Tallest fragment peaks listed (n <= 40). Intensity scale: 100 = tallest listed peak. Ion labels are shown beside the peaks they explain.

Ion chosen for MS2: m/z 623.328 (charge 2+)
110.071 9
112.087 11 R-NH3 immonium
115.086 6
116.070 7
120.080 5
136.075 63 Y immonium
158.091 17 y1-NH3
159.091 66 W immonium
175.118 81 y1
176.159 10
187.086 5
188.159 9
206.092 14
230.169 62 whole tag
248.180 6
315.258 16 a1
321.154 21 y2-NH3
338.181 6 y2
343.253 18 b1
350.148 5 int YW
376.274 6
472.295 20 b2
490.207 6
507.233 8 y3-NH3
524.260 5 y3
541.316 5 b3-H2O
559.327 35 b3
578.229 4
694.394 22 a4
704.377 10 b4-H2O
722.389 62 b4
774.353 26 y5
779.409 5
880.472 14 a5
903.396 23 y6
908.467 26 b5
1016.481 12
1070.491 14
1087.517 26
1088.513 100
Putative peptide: [TMT6plex]-IESYWYR
How sure: 99%
Modifications: a TMT 6/10/11-plex tag on the N-terminus
Formula: C57[13C]4H85N12[15N]O15
Calculated monoisotopic mass: 1244.6393 Da
Share of listed intensity explained: 72%
Bond coverage: 6 of 6
Taxon: Nematostella vectensis
Stretches of unproven order: none

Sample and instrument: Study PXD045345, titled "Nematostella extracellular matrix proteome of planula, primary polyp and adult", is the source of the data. Biological source: Nematostella vectensis. Experimental condition: material: decellularized mesoglea (extracellular matrix). Protease for the digest: trypsin. The instrument used was Q Exactive.